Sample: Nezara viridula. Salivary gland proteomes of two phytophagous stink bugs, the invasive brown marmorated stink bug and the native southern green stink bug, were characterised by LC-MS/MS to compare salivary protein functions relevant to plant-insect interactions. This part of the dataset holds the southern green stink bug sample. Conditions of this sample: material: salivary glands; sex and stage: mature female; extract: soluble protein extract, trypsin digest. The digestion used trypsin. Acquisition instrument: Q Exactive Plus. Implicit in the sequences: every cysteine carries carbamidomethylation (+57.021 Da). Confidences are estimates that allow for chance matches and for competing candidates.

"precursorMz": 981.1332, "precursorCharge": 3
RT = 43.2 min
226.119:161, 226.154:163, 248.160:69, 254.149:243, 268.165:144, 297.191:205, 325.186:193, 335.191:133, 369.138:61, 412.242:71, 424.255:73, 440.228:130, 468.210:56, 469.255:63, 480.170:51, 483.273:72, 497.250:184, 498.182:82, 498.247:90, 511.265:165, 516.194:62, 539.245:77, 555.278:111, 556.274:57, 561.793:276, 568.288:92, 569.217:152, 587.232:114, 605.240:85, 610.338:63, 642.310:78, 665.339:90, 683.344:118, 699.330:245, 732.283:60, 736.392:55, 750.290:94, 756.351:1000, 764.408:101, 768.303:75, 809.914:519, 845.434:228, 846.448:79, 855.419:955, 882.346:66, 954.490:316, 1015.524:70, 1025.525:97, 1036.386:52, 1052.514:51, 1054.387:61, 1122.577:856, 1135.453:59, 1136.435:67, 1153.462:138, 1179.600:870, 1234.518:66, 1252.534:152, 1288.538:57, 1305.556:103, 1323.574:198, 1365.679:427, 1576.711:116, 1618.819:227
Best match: EDSTTAYNN(+0.98)GVVAPGVWGPAVVGGSGYSTK (95%)
Modified residues: deamidation on N9; Molecular formula: C129H193N33O46; Monoisotopic mass: 2940.3777 Da; Bond coverage: 19 of 29; Source protein: Uncharacterized protein (NEZAVI_LOCUS13122, A0A9P0MRR1); Species: Nezara viridula; Residues the ladder does not order: E1-A6, N9-G10, P14-V16, G26-Y27, T29-K30
Assignments:
226.119:161 = int(APG), 226.154:163 = n/a, 248.160:69 = y2, 254.149:243 = int(PGV), 268.165:144 = int(VAP), 297.191:205 = n/a, 325.186:193 = int(VAPG), 335.191:133 = y3, 369.138:61 = n/a, 412.242:71 = n/a, 424.255:73 = int(PAVVG), 440.228:130 = int(PGVW), 468.210:56 = n/a, 469.255:63 = n/a, 480.170:51 = n/a, 483.273:72 = n/a, 497.250:184 = int(PGVWG), 498.182:82 = n/a, 498.247:90 = n/a, 511.265:165 = n/a, 516.194:62 = b5-18, 539.245:77 = n/a, 555.278:111 = y5, 556.274:57 = n/a, 561.793:276 = y12(2+), 568.288:92 = n/a, 569.217:152 = n/a, 587.232:114 = b6-18, 605.240:85 = b6, 610.338:63 = n/a, 642.310:78 = y6, 665.339:90 = n/a, 683.344:118 = y14(2+), 699.330:245 = y7, 732.283:60 = n/a, 736.392:55 = n/a, 750.290:94 = b7-18, 756.351:1000 = y8, 764.408:101 = n/a, 768.303:75 = b7, 809.914:519 = y17(2+), 845.434:228 = y18(2+), 846.448:79 = n/a, 855.419:955 = y9, 882.346:66 = b8, 954.490:316 = y10, 1015.524:70 = n/a, 1025.525:97 = y11, 1036.386:52 = b10-18, 1052.514:51 = n/a, 1054.387:61 = b10, 1122.577:856 = y12, 1135.453:59 = b11-18, 1136.435:67 = b11-17, 1153.462:138 = b11, 1179.600:870 = y13, 1234.518:66 = b12-18, 1252.534:152 = b12, 1288.538:57 = n/a, 1305.556:103 = b13-18, 1323.574:198 = b13, 1365.679:427 = y14, 1576.711:116 = b16, 1618.819:227 = y17